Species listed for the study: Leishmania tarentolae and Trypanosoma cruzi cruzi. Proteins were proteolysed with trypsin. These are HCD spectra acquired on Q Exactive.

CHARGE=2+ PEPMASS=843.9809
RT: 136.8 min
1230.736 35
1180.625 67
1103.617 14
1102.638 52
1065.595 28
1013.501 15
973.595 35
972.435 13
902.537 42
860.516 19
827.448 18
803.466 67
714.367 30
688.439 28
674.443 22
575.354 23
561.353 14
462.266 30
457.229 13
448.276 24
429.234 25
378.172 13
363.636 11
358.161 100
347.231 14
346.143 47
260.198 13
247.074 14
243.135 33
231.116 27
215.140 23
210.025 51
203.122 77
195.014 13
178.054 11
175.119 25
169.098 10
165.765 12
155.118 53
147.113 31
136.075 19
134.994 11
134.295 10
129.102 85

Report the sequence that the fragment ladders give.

Charge 2+ and m/z 843.9809 put the neutral mass of the precursor at 1685.947 Da.

Series: y; read from: C-terminus; start: water plus a proton (19.018):
y1 147.113: +128.095 = K
y2 260.198: +113.085 = L/I
y3 347.231: +87.033 = S
y4 448.276: +101.045 = T
y5 561.353: +113.077 = L/I
y6 674.443: +113.090 = L/I
y(n) 860.516: +186.073 = possibly W, or A + D, or E + G
y(n) 973.595: +113.079 = L/I
y(n) 1102.638: +129.043 = E
y(n) 1230.736: +128.098 = K
Final y -> MH+: 456.22 = a stretch of undetermined residues

b fragments, read from the N-terminus, starting with one proton (1.007):
b2 243.135: +242.128 = possibly E + L/I, or K + N
b3 358.161: +115.026 = D
b4 457.229: +99.068 = V
b6 714.367: +257.138 = possibly E + K, or R + T
b7 827.448: +113.081 = L/I
b9 1013.501: +186.053 = possibly A + D, or E + G

These steps get as far as {242.128}DVKEL{186.053}LLTSLK, leaving the gaps open. L is written for L/I.

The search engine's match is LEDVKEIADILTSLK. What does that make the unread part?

Gap 242.128 -> LE (242.127)
Gap 186.053 -> AD (186.064)
Whole peptide: calculated 1685.945 Da, measured 1685.947.

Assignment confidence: 99%
Ions assigned:
129.102: y1-H2O
147.113: y1
215.140: a2
243.135: b2
260.198: y2
347.231: y3
358.161: b3
429.234: a4
448.276: y4
457.229: b4
561.353: y5
674.443: y6
714.367: b6
827.448: b7
860.516: y8
973.595: y9
1013.501: b9
1102.638: y10
1230.736: y11